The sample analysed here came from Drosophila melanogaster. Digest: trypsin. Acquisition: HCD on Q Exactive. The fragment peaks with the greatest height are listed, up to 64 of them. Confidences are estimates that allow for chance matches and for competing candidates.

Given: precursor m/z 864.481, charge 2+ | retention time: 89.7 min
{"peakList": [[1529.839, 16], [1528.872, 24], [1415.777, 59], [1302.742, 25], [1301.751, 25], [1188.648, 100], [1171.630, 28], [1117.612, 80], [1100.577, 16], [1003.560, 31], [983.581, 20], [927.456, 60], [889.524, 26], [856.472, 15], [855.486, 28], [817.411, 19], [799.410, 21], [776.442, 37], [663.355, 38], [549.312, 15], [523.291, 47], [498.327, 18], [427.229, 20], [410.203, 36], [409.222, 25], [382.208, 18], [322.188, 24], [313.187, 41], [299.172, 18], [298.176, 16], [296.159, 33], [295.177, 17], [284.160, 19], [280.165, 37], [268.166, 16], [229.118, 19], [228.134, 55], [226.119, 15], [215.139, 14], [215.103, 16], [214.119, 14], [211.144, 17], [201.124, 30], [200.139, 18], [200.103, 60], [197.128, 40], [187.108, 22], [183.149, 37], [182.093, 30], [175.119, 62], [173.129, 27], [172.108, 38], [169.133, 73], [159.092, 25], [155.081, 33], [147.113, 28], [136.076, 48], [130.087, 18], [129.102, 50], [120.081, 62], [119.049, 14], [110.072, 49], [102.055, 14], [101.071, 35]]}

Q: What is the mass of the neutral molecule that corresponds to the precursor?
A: 1726.947 Da, the result of (m/z minus 1.00728) times 2.

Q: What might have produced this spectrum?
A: QAINLANNLLNNLFR - 99%

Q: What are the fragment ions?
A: 101.071 -> a1, 120.081 -> imm(F), 172.108 -> a2, 175.119 -> y1, 182.093 -> b2-H2O, 200.103 -> b2, 200.139 -> int IN-CO, 228.134 -> int IN, 295.177 -> b3-H2O, 296.159 -> b3-NH3, 299.172 -> int AIN, 313.187 -> b3, 322.188 -> y2, 409.222 -> b4-H2O, 410.203 -> b4-NH3, 427.229 -> b4, 523.291 -> b5-NH3, 549.312 -> y4, 663.355 -> y5, 776.442 -> y6, 889.524 -> y7, 1003.560 -> y8, 1100.577 -> y9-NH3, 1117.612 -> y9, 1171.630 -> y10-NH3, 1188.648 -> y10, 1415.777 -> y12, 1528.872 -> y13

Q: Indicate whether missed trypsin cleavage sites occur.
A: None.